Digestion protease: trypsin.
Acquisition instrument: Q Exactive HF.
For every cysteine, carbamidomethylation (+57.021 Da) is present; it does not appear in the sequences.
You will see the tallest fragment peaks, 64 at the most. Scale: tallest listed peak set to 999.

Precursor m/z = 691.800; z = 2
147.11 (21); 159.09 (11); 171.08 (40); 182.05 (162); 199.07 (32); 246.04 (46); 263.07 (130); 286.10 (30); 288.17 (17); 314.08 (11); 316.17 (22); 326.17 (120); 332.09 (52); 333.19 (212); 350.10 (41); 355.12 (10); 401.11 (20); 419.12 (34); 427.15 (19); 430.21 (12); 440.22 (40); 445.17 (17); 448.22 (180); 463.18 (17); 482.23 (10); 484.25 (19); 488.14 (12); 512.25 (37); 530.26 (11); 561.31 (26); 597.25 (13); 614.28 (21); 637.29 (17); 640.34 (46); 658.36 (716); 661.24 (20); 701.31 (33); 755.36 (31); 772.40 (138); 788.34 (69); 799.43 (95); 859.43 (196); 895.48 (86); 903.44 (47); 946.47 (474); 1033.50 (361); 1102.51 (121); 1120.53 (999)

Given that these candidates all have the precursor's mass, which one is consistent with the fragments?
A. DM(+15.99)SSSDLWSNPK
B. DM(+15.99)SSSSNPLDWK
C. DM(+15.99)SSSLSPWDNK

The peptide is DM(+15.99)SSSSNPLDWK (B). b and y ions that find a matching peak: 8 for A, 12 for B and 8 for C.

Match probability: 99%
Interpreted peaks:
147.11 y1
333.19 y2
448.22 y3
561.31 y4
658.36 y5
772.40 y6
859.43 y7
946.47 y8
1033.50 y9
1120.53 y10
263.07 b2
350.10 b3
316.17 y2-NH3
430.21 y3-H2O
640.34 y5-H2O
1102.51 y10-H2O
199.07 b2-CH4SO
286.10 b3-CH4SO
332.09 b3-H2O
419.12 b4-H2O
661.24 b7-CH4SO
326.17 int PLD
440.22 int NPLD
512.25 int PLDW
159.09 imm W